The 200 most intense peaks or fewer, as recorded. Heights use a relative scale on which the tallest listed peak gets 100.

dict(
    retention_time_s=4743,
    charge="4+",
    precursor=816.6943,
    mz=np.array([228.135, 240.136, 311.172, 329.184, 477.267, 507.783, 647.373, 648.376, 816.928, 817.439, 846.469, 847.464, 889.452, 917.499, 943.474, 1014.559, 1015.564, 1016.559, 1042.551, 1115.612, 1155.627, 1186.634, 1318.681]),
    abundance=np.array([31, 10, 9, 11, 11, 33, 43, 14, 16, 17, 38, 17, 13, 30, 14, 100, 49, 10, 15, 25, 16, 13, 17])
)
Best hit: VQTMSQTLVNHKNDVLVGIATPAAQGLASATK (prob. 0.90)
Mods: none | Chemical formula: C140H239N41O46S | Calculated monoisotopic mass: 3262.7344 Da | Cleavages seen: 10 of 31 | Taxon: Streptococcus mutans
Annotation: 228.135 b2 | 240.136 internal-PAA | 311.172 b3-H2O | 329.184 b3 | 477.267 y5 | 507.783 y11 2+ | 647.373 y7 | 648.376 y7 isotope | 846.469 y9 | 889.452 b8 | 917.499 y10 | 1014.559 y11 | 1015.564 y11 isotope | 1016.559 y11 2nd isotope | 1115.612 y12 | 1186.634 y13

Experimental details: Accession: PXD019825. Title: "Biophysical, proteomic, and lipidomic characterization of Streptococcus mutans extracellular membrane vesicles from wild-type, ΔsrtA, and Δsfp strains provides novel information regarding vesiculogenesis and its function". Origin (species): Streptococcus mutans serotype C. Conditions of this sample: material: cytoplasmic membrane; medium: Terleckyj defined medium; genotype: sfp deletion. The sample was digested using trypsin. The measurements were made on Q Exactive HF.